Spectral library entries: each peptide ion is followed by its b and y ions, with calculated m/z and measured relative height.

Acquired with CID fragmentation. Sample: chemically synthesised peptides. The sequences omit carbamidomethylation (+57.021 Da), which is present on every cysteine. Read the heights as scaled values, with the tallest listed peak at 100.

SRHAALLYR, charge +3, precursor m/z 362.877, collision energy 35
moz=262.140 relInt=100 assignment=b5++
moz=451.266 relInt=93 assignment=y3+
moz=564.350 relInt=82 assignment=y4+
moz=226.622 relInt=58 assignment=b4++
moz=338.182 relInt=58 assignment=y2+
moz=318.682 relInt=50 assignment=b6++
moz=523.274 relInt=43 assignment=b5+
moz=452.236 relInt=41 assignment=b4+
moz=381.199 relInt=41 assignment=b3+
moz=282.679 relInt=20 assignment=y4++
moz=636.358 relInt=19 assignment=b6+
moz=375.224 relInt=17 assignment=b7++
moz=635.388 relInt=16 assignment=y5+
moz=191.103 relInt=8 assignment=b3++
moz=175.119 relInt=8 assignment=y1+
moz=353.716 relInt=8 assignment=y6++
moz=244.140 relInt=4 assignment=b2+
moz=456.756 relInt=3 assignment=b8++
moz=422.245 relInt=2 assignment=y7++
moz=706.425 relInt=2 assignment=y6+
moz=749.442 relInt=1 assignment=b7+
moz=500.296 relInt=1 assignment=y8++

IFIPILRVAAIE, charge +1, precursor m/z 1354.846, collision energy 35
moz=1207.792 relInt=100 assignment=b11+
moz=1094.693 relInt=64 assignment=y10+
moz=1094.708 relInt=64 assignment=b10+
moz=853.566 relInt=27 assignment=b7+
moz=981.609 relInt=17 assignment=y9+
moz=1023.671 relInt=10 assignment=b9+
moz=952.634 relInt=7 assignment=b8+
moz=584.381 relInt=5 assignment=b5+
moz=1241.762 relInt=4 assignment=y11+
moz=771.472 relInt=4 assignment=y7+
moz=658.388 relInt=4 assignment=y6+
moz=697.465 relInt=4 assignment=b6+
moz=471.297 relInt=2 assignment=b4+
moz=884.556 relInt=1 assignment=y8+
moz=502.287 relInt=1 assignment=y5+

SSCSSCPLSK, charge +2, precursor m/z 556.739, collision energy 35
moz=469.707 relInt=100 assignment=y8++
moz=778.376 relInt=47 assignment=y7+
moz=691.344 relInt=29 assignment=y6+
moz=444.282 relInt=24 assignment=y4+
moz=604.312 relInt=17 assignment=y5+
moz=938.407 relInt=10 assignment=y8+
moz=234.145 relInt=9 assignment=y2+
moz=513.223 relInt=9 assignment=y9++
moz=966.366 relInt=7 assignment=b9+
moz=335.102 relInt=7 assignment=b3+
moz=879.333 relInt=6 assignment=b8+
moz=669.197 relInt=5 assignment=b6+
moz=422.134 relInt=4 assignment=b4+
moz=509.166 relInt=4 assignment=b5+
moz=175.071 relInt=2 assignment=b2+
moz=347.229 relInt=1 assignment=y3+
moz=766.249 relInt=1 assignment=b7+
moz=389.692 relInt=1 assignment=y7++
moz=346.176 relInt=1 assignment=y6++
moz=1025.439 relInt=1 assignment=y9+

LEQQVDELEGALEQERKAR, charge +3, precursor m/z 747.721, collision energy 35
moz=822.421 relInt=100 assignment=y14++
moz=1000.014 relInt=69 assignment=y17++
moz=871.955 relInt=64 assignment=y15++
moz=935.984 relInt=59 assignment=y16++
moz=764.908 relInt=19 assignment=y13++
moz=700.386 relInt=15 assignment=y12++
moz=579.323 relInt=12 assignment=y10++
moz=598.320 relInt=9 assignment=b5+
moz=643.844 relInt=7 assignment=y11++
moz=1064.535 relInt=6 assignment=y18++
moz=243.134 relInt=6 assignment=b2+
moz=713.346 relInt=5 assignment=b6+
moz=371.193 relInt=5 assignment=b3+
moz=499.251 relInt=4 assignment=b4+
moz=515.294 relInt=3 assignment=y8++
moz=550.812 relInt=2 assignment=y9++
moz=394.230 relInt=2 assignment=y6++
moz=842.389 relInt=1 assignment=b7+
moz=1084.516 relInt=1 assignment=b9+
moz=955.473 relInt=1 assignment=b8+
moz=530.352 relInt=1 assignment=y4+
moz=998.503 relInt=1 assignment=b17++
moz=458.752 relInt=1 assignment=y7++
moz=659.395 relInt=1 assignment=y5+
moz=787.453 relInt=1 assignment=y6+
moz=1034.021 relInt=1 assignment=b18++
moz=265.680 relInt=1 assignment=y4++
moz=1157.639 relInt=1 assignment=y10+
moz=1029.580 relInt=1 assignment=y8+
moz=374.251 relInt=1 assignment=y3+
moz=1212.574 relInt=1 assignment=b11+
moz=934.455 relInt=1 assignment=b16++
moz=246.156 relInt=1 assignment=y2+
moz=1325.658 relInt=1 assignment=b12+
moz=916.496 relInt=1 assignment=y7+
moz=1454.701 relInt=1 assignment=b13+
moz=330.201 relInt=1 assignment=y5++
moz=1141.537 relInt=1 assignment=b10+
moz=1100.617 relInt=1 assignment=y9+
moz=1711.802 relInt=1 assignment=b15+
moz=1582.760 relInt=1 assignment=b14+
moz=1286.681 relInt=1 assignment=y11+
moz=1399.765 relInt=1 assignment=y12+
moz=1528.808 relInt=1 assignment=y13+

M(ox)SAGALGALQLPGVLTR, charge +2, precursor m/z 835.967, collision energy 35
moz=642.393 relInt=100 assignment=y6+
moz=1029.540 relInt=52 assignment=b11+
moz=1124.679 relInt=39 assignment=y11+
moz=755.477 relInt=34 assignment=y7+
moz=883.536 relInt=30 assignment=y8+
moz=996.620 relInt=24 assignment=y9+
moz=916.456 relInt=19 assignment=b10+
moz=1282.682 relInt=14 assignment=b14+
moz=1237.763 relInt=12 assignment=y12+
moz=788.397 relInt=12 assignment=b9+
moz=389.251 relInt=12 assignment=y3+
moz=1067.657 relInt=10 assignment=y10+
moz=675.313 relInt=7 assignment=b8+
moz=547.254 relInt=7 assignment=b6+
moz=1365.821 relInt=6 assignment=y14+
moz=1395.766 relInt=4 assignment=b15+
moz=1308.800 relInt=3 assignment=y13+
moz=718.933 relInt=3 assignment=y15++
moz=545.341 relInt=3 assignment=y5+
moz=1126.593 relInt=3 assignment=b12+
moz=1496.814 relInt=2 assignment=b16+
moz=604.276 relInt=2 assignment=b7+
moz=434.170 relInt=2 assignment=b5+
moz=276.167 relInt=2 assignment=y2+
moz=619.385 relInt=1 assignment=y12++
moz=363.133 relInt=1 assignment=b4+
moz=1183.614 relInt=1 assignment=b13+
moz=683.414 relInt=1 assignment=y14++
moz=488.319 relInt=1 assignment=y4+
moz=1436.858 relInt=1 assignment=y15+
moz=1523.890 relInt=1 assignment=y16+
moz=306.112 relInt=1 assignment=b3+
moz=442.272 relInt=1 assignment=y8++
moz=534.332 relInt=1 assignment=y10++
moz=235.075 relInt=1 assignment=b2+

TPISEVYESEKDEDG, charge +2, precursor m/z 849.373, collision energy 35
moz=811.857 relInt=100 assignment=b14++
moz=1071.411 relInt=37 assignment=y9+
moz=754.344 relInt=36 assignment=b13++
moz=779.305 relInt=22 assignment=y7+
moz=1386.554 relInt=18 assignment=y12+
moz=908.348 relInt=16 assignment=y8+
moz=627.335 relInt=15 assignment=b6+
moz=1170.480 relInt=13 assignment=y10+
moz=919.441 relInt=12 assignment=b8+
moz=563.231 relInt=9 assignment=y5+
moz=689.822 relInt=9 assignment=b12++
moz=798.849 relInt=9 assignment=y14++
moz=790.398 relInt=8 assignment=b7+
moz=1135.515 relInt=7 assignment=b10+
moz=528.266 relInt=7 assignment=b5+
moz=692.273 relInt=6 assignment=y6+
moz=1299.522 relInt=6 assignment=y11+
moz=312.192 relInt=5 assignment=b3+
moz=1378.637 relInt=5 assignment=b12+
moz=1263.610 relInt=5 assignment=b11+
moz=1006.473 relInt=4 assignment=b9+
moz=399.224 relInt=3 assignment=b4+
moz=1507.680 relInt=3 assignment=b13+
moz=750.323 relInt=3 assignment=y13++
moz=1499.638 relInt=3 assignment=y13+
moz=632.309 relInt=1 assignment=b11++
moz=650.265 relInt=1 assignment=y11++
moz=435.136 relInt=1 assignment=y4+
moz=536.209 relInt=1 assignment=y9++
moz=320.109 relInt=1 assignment=y3+
moz=1596.691 relInt=1 assignment=y14+
moz=390.156 relInt=1 assignment=y7++

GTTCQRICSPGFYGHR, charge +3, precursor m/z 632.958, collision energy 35
moz=417.206 relInt=100 assignment=y7++
moz=869.899 relInt=84 assignment=y14++
moz=833.405 relInt=77 assignment=y7+
moz=819.375 relInt=72 assignment=y13++
moz=597.280 relInt=67 assignment=y10++
moz=532.263 relInt=53 assignment=y4+
moz=532.734 relInt=53 assignment=b9++
moz=540.738 relInt=38 assignment=y9++
moz=739.359 relInt=37 assignment=y12++
moz=1064.461 relInt=36 assignment=b9+
moz=920.422 relInt=32 assignment=y15++
moz=920.437 relInt=32 assignment=y8+
moz=861.877 relInt=30 assignment=b15++
moz=736.353 relInt=29 assignment=y6+
moz=675.330 relInt=29 assignment=y11++
moz=460.722 relInt=27 assignment=y8++
moz=581.261 relInt=25 assignment=b10++
moz=817.398 relInt=25 assignment=b7+
moz=489.218 relInt=22 assignment=b8++
moz=369.199 relInt=21 assignment=y3+
moz=1080.468 relInt=19 assignment=y9+
moz=548.213 relInt=17 assignment=b5+
moz=679.331 relInt=15 assignment=y5+
moz=683.306 relInt=15 assignment=b12++
moz=977.429 relInt=14 assignment=b8+
moz=764.837 relInt=13 assignment=b13++
moz=704.314 relInt=13 assignment=b6+
moz=409.203 relInt=8 assignment=b7++
moz=340.169 relInt=6 assignment=y5++
moz=420.155 relInt=6 assignment=b4+
moz=793.348 relInt=5 assignment=b14++
moz=368.680 relInt=4 assignment=y6++
moz=312.178 relInt=4 assignment=y2+
moz=266.635 relInt=3 assignment=y4++
moz=260.124 relInt=2 assignment=b3+
moz=1365.604 relInt=1 assignment=b12+
moz=185.103 relInt=1 assignment=y3++
moz=1218.535 relInt=1 assignment=b11+

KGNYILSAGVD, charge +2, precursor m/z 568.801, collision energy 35
moz=502.282 relInt=100 assignment=b10++
moz=904.489 relInt=36 assignment=b9+
moz=689.398 relInt=21 assignment=b6+
moz=452.748 relInt=16 assignment=b9++
moz=448.204 relInt=15 assignment=y5+
moz=847.467 relInt=14 assignment=b8+
moz=561.288 relInt=9 assignment=y6+
moz=1003.557 relInt=8 assignment=b10+
moz=576.314 relInt=7 assignment=b5+
moz=776.430 relInt=7 assignment=b7+
moz=463.230 relInt=4 assignment=b4+
moz=674.372 relInt=4 assignment=y7+
moz=361.172 relInt=4 assignment=y4+
moz=290.135 relInt=3 assignment=y3+
moz=233.113 relInt=3 assignment=y2+
moz=424.237 relInt=1 assignment=b8++
moz=300.167 relInt=1 assignment=b3+
moz=837.435 relInt=1 assignment=y8+
moz=1008.500 relInt=1 assignment=y10+
moz=186.124 relInt=1 assignment=b2+
moz=951.478 relInt=1 assignment=y9+
moz=345.203 relInt=1 assignment=b6++

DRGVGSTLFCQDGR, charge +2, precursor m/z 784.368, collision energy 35
moz=726.854 relInt=100 assignment=y13++
moz=1336.595 relInt=37 assignment=b12+
moz=673.326 relInt=13 assignment=b7+
moz=232.140 relInt=12 assignment=y2+
moz=1296.600 relInt=11 assignment=y12+
moz=1221.568 relInt=8 assignment=b11+
moz=1140.510 relInt=7 assignment=y10+
moz=933.479 relInt=6 assignment=b9+
moz=635.257 relInt=5 assignment=y5+
moz=1393.616 relInt=4 assignment=b13+
moz=895.409 relInt=4 assignment=y7+
moz=996.457 relInt=3 assignment=y8+
moz=272.135 relInt=3 assignment=b2+
moz=1093.510 relInt=3 assignment=b10+
moz=1239.579 relInt=2 assignment=y11+
moz=475.226 relInt=2 assignment=y4+
moz=697.312 relInt=2 assignment=b13++
moz=1083.489 relInt=2 assignment=y9+
moz=572.279 relInt=2 assignment=b6+
moz=648.804 relInt=2 assignment=y12++
moz=428.225 relInt=1 assignment=b4+
moz=620.293 relInt=1 assignment=y11++
moz=547.258 relInt=1 assignment=b10++
moz=542.248 relInt=1 assignment=y9++
moz=611.288 relInt=1 assignment=b11++
moz=668.801 relInt=1 assignment=b12++
moz=485.247 relInt=1 assignment=b5+
moz=498.732 relInt=1 assignment=y8++
moz=467.243 relInt=1 assignment=b9++
moz=347.167 relInt=1 assignment=y3+
moz=329.157 relInt=1 assignment=b3+
moz=337.167 relInt=1 assignment=b7++
moz=786.410 relInt=1 assignment=b8+

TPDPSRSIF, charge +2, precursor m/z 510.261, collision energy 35
moz=706.388 relInt=100 assignment=y6+
moz=459.738 relInt=77 assignment=y8++
moz=427.722 relInt=54 assignment=b8++
moz=314.135 relInt=45 assignment=b3+
moz=821.415 relInt=36 assignment=y7+
moz=854.437 relInt=23 assignment=b8+
moz=199.108 relInt=18 assignment=b2+
moz=411.187 relInt=17 assignment=b4+
moz=411.211 relInt=17 assignment=y7++
moz=166.086 relInt=16 assignment=y1+
moz=353.698 relInt=10 assignment=y6++
moz=609.336 relInt=7 assignment=y5+
moz=371.180 relInt=7 assignment=b7++
moz=741.353 relInt=5 assignment=b7+
moz=654.321 relInt=3 assignment=b6+
moz=918.468 relInt=2 assignment=y8+
moz=279.170 relInt=2 assignment=y2+
moz=327.664 relInt=2 assignment=b6++
moz=522.303 relInt=2 assignment=y4+
moz=498.219 relInt=1 assignment=b5+
moz=366.202 relInt=1 assignment=y3+
moz=305.171 relInt=1 assignment=y5++

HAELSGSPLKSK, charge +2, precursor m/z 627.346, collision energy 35
moz=1045.589 relInt=100 assignment=y10+
moz=803.462 relInt=58 assignment=y8+
moz=916.546 relInt=54 assignment=y9+
moz=595.283 relInt=45 assignment=b6+
moz=892.452 relInt=45 assignment=b9+
moz=209.103 relInt=42 assignment=b2+
moz=1020.547 relInt=39 assignment=b10+
moz=716.430 relInt=31 assignment=y7+
moz=554.293 relInt=30 assignment=b11++
moz=451.230 relInt=28 assignment=b4+
moz=1116.626 relInt=26 assignment=y11+
moz=572.377 relInt=26 assignment=y5+
moz=682.315 relInt=22 assignment=b7+
moz=338.146 relInt=21 assignment=b3+
moz=538.262 relInt=17 assignment=b5+
moz=234.145 relInt=15 assignment=y2+
moz=659.409 relInt=12 assignment=y6+
moz=1107.579 relInt=9 assignment=b11+
moz=362.240 relInt=7 assignment=y3+
moz=510.777 relInt=5 assignment=b10++
moz=458.777 relInt=4 assignment=y9++
moz=779.368 relInt=3 assignment=b8+
moz=523.298 relInt=3 assignment=y10++
moz=402.235 relInt=2 assignment=y8++
moz=475.324 relInt=2 assignment=y4+
moz=446.730 relInt=1 assignment=b9++
moz=390.188 relInt=1 assignment=b8++
moz=330.208 relInt=1 assignment=y6++
moz=298.145 relInt=1 assignment=b6++

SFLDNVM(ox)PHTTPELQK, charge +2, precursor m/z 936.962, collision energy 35
moz=1050.558 relInt=100 assignment=y9+
moz=614.351 relInt=61 assignment=y5+
moz=1197.593 relInt=36 assignment=y10+
moz=823.365 relInt=35 assignment=b7+
moz=893.446 relInt=32 assignment=y15++
moz=1259.573 relInt=30 assignment=b11+
moz=920.418 relInt=30 assignment=b8+
moz=816.446 relInt=28 assignment=y7+
moz=715.398 relInt=27 assignment=y6+
moz=863.909 relInt=27 assignment=b15++
moz=705.856 relInt=26 assignment=y12++
moz=676.330 relInt=21 assignment=b6+
moz=953.505 relInt=17 assignment=y8+
moz=763.369 relInt=16 assignment=y13++
moz=819.911 relInt=14 assignment=y14++
moz=1057.477 relInt=14 assignment=b9+
moz=1158.525 relInt=14 assignment=b10+
moz=388.255 relInt=14 assignment=y3+
moz=799.880 relInt=10 assignment=b14++
moz=1485.668 relInt=9 assignment=b13+
moz=1726.811 relInt=9 assignment=b15+
moz=743.338 relInt=8 assignment=b13++
moz=678.816 relInt=8 assignment=b12++
moz=1598.752 relInt=8 assignment=b14+
moz=577.262 relInt=8 assignment=b5+
moz=648.834 relInt=8 assignment=y11++
moz=1296.662 relInt=7 assignment=y11+
moz=1525.732 relInt=7 assignment=y13+
moz=463.219 relInt=5 assignment=b4+
moz=1410.705 relInt=5 assignment=y12+
moz=529.242 relInt=5 assignment=b9++
moz=517.298 relInt=4 assignment=y4+
moz=1356.625 relInt=4 assignment=b12+
moz=525.783 relInt=3 assignment=y9++
moz=477.256 relInt=3 assignment=y8++
moz=348.192 relInt=2 assignment=b3+
moz=275.171 relInt=2 assignment=y2+
moz=599.300 relInt=2 assignment=y10++
moz=630.290 relInt=1 assignment=b11++
moz=1638.816 relInt=1 assignment=y14+